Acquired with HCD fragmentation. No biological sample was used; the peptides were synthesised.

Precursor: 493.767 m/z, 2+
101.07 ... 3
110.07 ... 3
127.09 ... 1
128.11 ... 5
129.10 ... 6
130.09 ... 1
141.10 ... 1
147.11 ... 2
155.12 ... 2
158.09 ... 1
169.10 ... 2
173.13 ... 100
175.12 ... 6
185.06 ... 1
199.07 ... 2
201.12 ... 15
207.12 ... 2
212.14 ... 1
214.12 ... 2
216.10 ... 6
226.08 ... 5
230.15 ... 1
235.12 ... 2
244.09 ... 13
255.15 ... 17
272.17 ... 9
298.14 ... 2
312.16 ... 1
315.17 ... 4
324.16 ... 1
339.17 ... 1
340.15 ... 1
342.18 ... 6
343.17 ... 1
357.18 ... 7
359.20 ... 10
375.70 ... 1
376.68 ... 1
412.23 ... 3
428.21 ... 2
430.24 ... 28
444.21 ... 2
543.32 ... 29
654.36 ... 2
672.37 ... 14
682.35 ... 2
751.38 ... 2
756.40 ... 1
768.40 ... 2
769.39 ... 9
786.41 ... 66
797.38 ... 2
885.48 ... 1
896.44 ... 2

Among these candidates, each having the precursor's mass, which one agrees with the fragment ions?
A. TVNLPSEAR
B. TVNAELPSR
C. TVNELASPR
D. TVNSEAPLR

The answer is C, TVNELASPR. Tally of matched b and y ions: 6 for A, 7 for B, 11 for C and 6 for D.

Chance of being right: 0.99
Interpreted peaks: 158.09: y1-NH3 | 173.13: a2 | 175.12: y1 | 201.12: b2 | 214.12: VN internal | 216.10: NE-CO internal | 226.08: NE-H2O internal | 244.09: NE internal | 255.15: y2-NH3 | 272.17: y2 | 298.14: b3-NH3 | 315.17: b3 | 339.17: NEL-H2O internal | 342.18: y3-NH3 | 357.18: NEL internal | 359.20: y3 | 412.23: y4-H2O | 428.21: NELA internal | 430.24: y4 | 444.21: b4 | 543.32: y5 | 654.36: y6-H2O | 672.37: y6 | 768.40: y7-H2O | 769.39: y7-NH3 | 786.41: y7 | 885.48: y8